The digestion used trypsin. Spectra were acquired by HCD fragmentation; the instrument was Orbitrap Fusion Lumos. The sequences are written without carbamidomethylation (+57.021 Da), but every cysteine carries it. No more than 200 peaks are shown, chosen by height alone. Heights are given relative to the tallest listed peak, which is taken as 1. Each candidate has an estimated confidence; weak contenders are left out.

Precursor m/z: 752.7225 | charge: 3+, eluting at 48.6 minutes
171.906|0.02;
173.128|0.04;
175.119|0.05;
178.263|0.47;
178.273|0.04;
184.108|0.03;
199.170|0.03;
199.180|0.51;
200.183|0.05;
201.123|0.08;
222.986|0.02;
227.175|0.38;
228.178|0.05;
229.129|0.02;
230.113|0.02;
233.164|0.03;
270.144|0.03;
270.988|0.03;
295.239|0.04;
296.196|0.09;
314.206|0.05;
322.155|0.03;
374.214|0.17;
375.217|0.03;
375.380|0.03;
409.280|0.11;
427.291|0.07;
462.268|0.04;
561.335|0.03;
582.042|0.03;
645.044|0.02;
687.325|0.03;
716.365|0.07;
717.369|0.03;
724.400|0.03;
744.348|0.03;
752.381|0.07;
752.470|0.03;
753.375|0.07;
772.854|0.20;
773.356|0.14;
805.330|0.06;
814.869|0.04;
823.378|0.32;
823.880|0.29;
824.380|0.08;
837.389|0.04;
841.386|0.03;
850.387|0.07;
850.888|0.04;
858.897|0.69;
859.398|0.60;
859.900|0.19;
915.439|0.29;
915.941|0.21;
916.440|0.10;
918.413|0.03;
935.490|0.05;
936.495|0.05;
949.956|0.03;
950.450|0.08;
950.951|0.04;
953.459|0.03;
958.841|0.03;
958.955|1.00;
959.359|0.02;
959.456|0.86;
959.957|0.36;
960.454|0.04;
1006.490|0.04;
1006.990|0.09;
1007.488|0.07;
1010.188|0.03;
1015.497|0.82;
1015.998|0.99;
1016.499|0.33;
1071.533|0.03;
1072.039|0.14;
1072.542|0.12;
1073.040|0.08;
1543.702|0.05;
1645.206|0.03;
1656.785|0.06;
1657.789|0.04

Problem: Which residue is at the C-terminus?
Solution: Arginine, i.e. R.

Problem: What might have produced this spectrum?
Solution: ILISLATGNREEGGENLDQAR
Confidence: near certain
Alternatives: none

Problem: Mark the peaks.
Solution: 175.119 y1; 374.214 y3; 716.365 y6; 687.325 y12^2; 744.348 y13^2; 772.854 y14^2; 823.378 y15^2; 858.897 y16^2; 915.439 y17^2; 958.955 y18^2; 1015.497 y19^2; 1072.039 y20^2; 227.175 b2; 427.291 b4; 229.129 y2-NH3; 814.869 y15-NH3^2; 850.387 y16-NH3^2; 949.956 y18-H2O^2; 950.450 y18-NH3^2; 1006.490 y19-H2O^2; 1006.990 y19-NH3^2; 409.280 b4-H2O; 199.180 a2; 173.128 IS-CO internal; 201.123 IS internal; 230.113 ATG internal; 296.196 LIS-H2O internal; 314.206 LIS internal; 200.183 a2+i; 228.178 b2+i; 375.217 y3+i; 717.369 y6+i; 773.356 y14^2+i; 823.880 y15^2+i; 824.380 y15^2+2i; 850.888 y16-NH3^2+i; 859.398 y16^2+i; 859.900 y16^2+2i; 915.941 y17^2+i; 916.440 y17^2+2i; 950.951 y18-NH3^2+i; 959.456 y18^2+i; 959.957 y18^2+2i; 960.454 y18^2+3i; 1007.488 y19-NH3^2+i; 1015.998 y19^2+i; 1016.499 y19^2+2i; 1072.542 y20^2+i; 1073.040 y20^2+2i

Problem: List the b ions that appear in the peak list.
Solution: b2 and b4.

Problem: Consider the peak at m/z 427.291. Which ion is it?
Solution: m/z 427.291 is b4: the first 4 residues (ILIS), charge 1+.

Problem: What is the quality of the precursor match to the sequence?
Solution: With a calculated m/z of 752.7241, the error comes to -2.2 ppm.

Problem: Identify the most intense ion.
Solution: The peak at m/z 958.955 is the ion y18^2, which here means the last 18 residues (SLATGNREEGGENLDQAR), charge 2+.